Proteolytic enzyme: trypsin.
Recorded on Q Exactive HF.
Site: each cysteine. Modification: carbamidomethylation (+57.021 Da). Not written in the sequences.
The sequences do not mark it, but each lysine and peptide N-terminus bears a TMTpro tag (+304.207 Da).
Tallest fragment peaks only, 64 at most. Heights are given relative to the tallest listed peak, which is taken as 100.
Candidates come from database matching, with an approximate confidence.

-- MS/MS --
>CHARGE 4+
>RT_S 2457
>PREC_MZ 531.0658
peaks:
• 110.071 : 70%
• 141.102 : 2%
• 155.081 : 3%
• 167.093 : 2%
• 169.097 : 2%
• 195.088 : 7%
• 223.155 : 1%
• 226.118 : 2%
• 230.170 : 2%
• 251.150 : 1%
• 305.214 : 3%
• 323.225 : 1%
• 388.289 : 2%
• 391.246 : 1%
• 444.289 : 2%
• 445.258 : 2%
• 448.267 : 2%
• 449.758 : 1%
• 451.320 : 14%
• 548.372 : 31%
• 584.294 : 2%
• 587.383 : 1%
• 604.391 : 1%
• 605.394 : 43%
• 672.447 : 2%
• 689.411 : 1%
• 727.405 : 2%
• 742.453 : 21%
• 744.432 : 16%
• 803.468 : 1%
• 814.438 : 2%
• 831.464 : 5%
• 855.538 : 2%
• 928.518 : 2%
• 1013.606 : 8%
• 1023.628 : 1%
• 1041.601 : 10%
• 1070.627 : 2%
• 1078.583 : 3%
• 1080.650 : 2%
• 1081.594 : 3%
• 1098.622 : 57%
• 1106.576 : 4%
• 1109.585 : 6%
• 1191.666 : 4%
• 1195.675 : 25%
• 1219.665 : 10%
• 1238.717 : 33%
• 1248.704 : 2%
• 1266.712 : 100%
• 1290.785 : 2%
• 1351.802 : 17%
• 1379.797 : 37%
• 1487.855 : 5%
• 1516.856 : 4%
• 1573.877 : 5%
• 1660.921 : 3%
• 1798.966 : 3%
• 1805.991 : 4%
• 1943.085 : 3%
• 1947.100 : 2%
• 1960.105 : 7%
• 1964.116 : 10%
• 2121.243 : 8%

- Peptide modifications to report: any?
  None to report.

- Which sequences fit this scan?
  RPADSPLGPALHGPK (99%)

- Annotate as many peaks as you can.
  {"y1 +K": 451.320, "y2 +P": 548.372, "y3 +G": 605.394, "y4 +H": 742.453, "y5 +L": 855.538, "y7 +PA": 1023.628, "y8 +G": 1080.650, "y10 +PL": 1290.785, "y11^2 +S": 689.411, "y14 +PAD": 1660.921, "b4": 744.432, "b5 +S": 831.464, "b6 +P": 928.518, "b7 +L": 1041.601, "b8 +G": 1098.622, "b9 +P": 1195.675, "b10 +A": 1266.712, "b11 +L": 1379.797, "b12 +H": 1516.856, "b13 +G": 1573.877, "y3-H2O": 587.383, "b4-NH3": 727.405, "b5-NH3": 814.438, "b8-NH3": 1081.594, "b10-H2O": 1248.704, "a5": 803.468, "a7": 1013.606, "a8": 1070.627, "a10": 1238.717, "a11": 1351.802, "precursor": 2121.243, "internal-PA-CO": 141.102, "internal-GP": 155.081, "internal-HG-CO": 167.093, "internal-PA": 169.097, "internal-HG": 195.088, "internal-LH-CO": 223.155, "internal-GPA": 226.118, "internal-LH": 251.150, "Imm-H": 110.071, "cleaved tag": 305.214}

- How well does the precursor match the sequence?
  The deviation from the calculated m/z of 531.0661 is -0.5 ppm.